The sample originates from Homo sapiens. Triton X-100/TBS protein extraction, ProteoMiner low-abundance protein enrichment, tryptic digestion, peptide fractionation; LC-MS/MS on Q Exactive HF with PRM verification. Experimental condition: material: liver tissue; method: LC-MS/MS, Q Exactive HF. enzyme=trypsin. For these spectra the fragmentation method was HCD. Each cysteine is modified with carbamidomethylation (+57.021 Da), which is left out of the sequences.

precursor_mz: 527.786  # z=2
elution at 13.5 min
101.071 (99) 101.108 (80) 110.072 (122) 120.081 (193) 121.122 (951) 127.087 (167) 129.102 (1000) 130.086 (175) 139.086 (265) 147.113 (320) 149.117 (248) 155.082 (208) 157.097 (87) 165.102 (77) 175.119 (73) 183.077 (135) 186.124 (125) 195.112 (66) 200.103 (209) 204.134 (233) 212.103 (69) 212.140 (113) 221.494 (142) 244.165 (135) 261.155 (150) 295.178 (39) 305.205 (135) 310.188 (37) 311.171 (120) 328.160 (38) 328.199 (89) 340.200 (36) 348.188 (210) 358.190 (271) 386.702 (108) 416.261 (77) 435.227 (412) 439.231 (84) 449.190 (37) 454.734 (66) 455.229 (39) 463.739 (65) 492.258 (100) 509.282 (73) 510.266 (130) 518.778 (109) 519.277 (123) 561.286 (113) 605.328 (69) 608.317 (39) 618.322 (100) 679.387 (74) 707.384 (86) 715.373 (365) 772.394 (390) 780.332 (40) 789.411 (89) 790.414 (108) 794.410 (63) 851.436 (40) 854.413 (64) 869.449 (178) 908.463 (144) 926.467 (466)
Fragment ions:
y1+ +K 147.113
y2+ +G 204.134
y3+ +G 261.155
y4+ +S 348.188
y8+ 618.322
y9+ +P 715.373
y9++ 358.190
y10+ +G 772.394
y10++ 386.702
y11+ +P 869.449
y11++ 435.227
y12+ +G 926.467
y12++ 463.739
b2+ +KG 186.124
b4+ +PG 340.200
b8+ 608.317
b9+ +V 707.384
b10+ +S 794.410
b11+ +G 851.436
b12+ +G 908.463
b12++ 454.734
y1-H2O+ 129.102
y1-NH3+ 130.086
y12-NH3++ 455.229
a1+ 101.108
a9+ 679.387
parent-H2O++ 518.778
parent-NH3++ 519.277
GP-CO internal 127.087
GP internal 155.082
GV internal 157.097
GPG internal 212.103
Suggested sequence: KGPGPGGGVSGGK [almost certain]
PTMs: none; Monoisotopic mass: 1053.5567 Da; Protein match: Arf-GAP domain and FG repeat-containing protein 2 (AGFG2, O95081); Taxon: Homo sapiens; Neutral mass: 1053.557 Da; Residues whose order the peaks leave open: none